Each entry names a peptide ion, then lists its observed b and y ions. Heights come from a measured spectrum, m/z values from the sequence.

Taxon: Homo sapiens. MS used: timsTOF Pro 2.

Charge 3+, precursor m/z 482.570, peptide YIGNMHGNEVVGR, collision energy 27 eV
331.21	415	y3
430.28	999	y4
434.23	207	y8(2+)
585.28	622	y11(2+)
673.36	434	y6
730.38	490	y7
867.44	528	y8

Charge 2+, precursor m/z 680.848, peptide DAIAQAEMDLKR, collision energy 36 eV
371.19	462	b4
416.30	999	y3
499.25	611	b5
791.41	185	y6
862.45	462	y7

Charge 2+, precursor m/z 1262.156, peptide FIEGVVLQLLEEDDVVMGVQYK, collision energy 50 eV
261.16	643	b2
310.18	677	y2
390.20	508	b3
438.23	880	y3
447.22	237	b4
537.30	390	y4
546.29	406	b5
594.32	931	y5
645.36	999	b6
725.37	356	y6
758.44	220	b7
824.43	576	y7
886.50	390	b8
923.50	660	y8
999.59	694	b9
1038.53	203	y9
1112.67	356	b10
1153.56	356	y10
1241.71	390	b11
1282.60	406	y11
1411.64	390	y12
1524.73	254	y13